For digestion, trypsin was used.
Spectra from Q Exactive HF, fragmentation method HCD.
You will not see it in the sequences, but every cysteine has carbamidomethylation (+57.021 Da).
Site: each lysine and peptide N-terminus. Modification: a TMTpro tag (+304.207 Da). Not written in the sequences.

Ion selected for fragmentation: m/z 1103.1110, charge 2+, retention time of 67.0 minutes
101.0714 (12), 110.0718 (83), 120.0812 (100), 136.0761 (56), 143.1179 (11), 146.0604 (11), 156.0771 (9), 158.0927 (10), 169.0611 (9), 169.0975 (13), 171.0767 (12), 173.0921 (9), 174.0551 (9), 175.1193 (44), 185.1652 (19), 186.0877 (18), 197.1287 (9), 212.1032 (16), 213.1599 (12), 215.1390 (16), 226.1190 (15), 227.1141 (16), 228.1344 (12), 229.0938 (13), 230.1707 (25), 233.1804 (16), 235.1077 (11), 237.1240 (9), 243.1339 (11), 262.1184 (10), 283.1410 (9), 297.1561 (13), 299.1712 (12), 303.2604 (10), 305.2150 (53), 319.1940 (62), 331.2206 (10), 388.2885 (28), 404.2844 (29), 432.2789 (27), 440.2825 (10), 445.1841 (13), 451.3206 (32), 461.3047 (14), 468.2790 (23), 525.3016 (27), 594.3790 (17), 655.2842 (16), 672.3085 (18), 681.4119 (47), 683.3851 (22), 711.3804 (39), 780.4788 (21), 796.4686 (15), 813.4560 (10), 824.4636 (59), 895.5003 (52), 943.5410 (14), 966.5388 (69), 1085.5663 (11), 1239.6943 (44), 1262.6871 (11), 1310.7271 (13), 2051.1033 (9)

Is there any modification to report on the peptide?
Modified: yes (methylation on E13).

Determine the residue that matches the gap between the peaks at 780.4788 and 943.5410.
The residue mass of tyrosine (Y) is 163.0633, which matches the gap of 163.0622.

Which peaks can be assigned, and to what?
451.3206 (y1 +K) | 594.3790 (y2 +E[Methyl]) | 681.4119 (y3 +S) | 780.4788 (y4 +V) | 943.5410 (y5 +Y) | 1239.6943 (y8 +PQA) | 1310.7271 (y9 +A) | 468.2790 (b1 +Y) | 525.3016 (b2 +G) | 711.3804 (b3 +W) | 824.4636 (b4 +L) | 895.5003 (b5 +A) | 966.5388 (b6 +A) | 1262.6871 (b9 +PQA) | 440.2825 (a1) | 683.3851 (a3) | 796.4686 (a4) | 297.1561 (APQ internal) | 101.0714 (imm Q) | 136.0761 (imm Y) | 305.2150 (tag ion)

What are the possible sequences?
1. YGWLAAPQAYVSE[Methyl]K	good, 90%

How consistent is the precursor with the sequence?
Taking 1103.1136 as the calculated m/z, the error equals -2.4 ppm.